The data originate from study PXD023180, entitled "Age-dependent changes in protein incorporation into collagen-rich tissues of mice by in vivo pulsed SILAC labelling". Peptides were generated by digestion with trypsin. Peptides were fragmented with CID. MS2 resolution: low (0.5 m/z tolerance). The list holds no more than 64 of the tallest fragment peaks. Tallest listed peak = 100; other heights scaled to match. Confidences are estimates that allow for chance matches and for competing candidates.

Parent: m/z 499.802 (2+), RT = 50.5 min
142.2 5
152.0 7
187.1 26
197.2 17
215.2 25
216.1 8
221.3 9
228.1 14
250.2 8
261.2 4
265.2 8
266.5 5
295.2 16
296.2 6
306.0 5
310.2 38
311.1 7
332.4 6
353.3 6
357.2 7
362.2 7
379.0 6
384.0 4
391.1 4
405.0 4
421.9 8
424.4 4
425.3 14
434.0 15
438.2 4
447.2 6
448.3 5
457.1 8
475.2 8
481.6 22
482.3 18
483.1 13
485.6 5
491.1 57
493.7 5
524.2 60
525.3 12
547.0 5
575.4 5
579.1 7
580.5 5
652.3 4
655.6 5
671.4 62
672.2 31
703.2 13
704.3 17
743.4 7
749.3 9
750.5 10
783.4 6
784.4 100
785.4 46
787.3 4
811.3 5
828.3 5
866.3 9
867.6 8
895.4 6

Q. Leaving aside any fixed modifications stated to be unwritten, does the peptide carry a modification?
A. Yes. Modification list: a heavy SILAC label on K9.

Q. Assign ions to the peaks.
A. y3+ +SLK(+6.02) 353.3; y5+ +GN 524.2; y6+ +F 671.4; y7+ +L 784.4; b2+ +LT 215.2; b4+ +LF 475.2; b2-H2O+ 197.2; b3-H2O+ 310.2; a2+ 187.1; precursor-H2O++ 491.1; y5+ 13C 525.3; y6+ 13C 672.2; y7+ 13C 785.4

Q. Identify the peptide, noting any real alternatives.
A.
  LTLFGNSLK(+6.02) | 0.99

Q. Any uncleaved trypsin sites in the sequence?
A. No, none.